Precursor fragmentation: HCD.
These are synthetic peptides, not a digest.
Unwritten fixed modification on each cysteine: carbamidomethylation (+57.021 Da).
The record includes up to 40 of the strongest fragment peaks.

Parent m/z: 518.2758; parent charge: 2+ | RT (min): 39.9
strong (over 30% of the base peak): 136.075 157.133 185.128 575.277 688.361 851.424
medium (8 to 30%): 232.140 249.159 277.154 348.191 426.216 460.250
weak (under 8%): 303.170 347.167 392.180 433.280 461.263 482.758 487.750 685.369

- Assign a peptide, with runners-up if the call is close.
  AIYLDIDGR
How sure: 0.99

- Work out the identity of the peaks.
  136.075 is imm(Y), 157.133 is a2, 185.128 is b2, 232.140 is y2, 249.159 is IY-28 internal, 277.154 is IY internal, 347.167 is y3, 348.191 is b3, 392.180 is YLD internal, 426.216 is y7^2, 460.250 is y4, 482.758 is y8^2, 575.277 is y5, 688.361 is y6, 851.424 is y7

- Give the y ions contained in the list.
  y2, y3, y4, y5, y6, y7 and y8.

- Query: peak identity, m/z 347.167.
  What appears at m/z 347.167 is y3, namely the last 3 residues (DGR), charge 1+.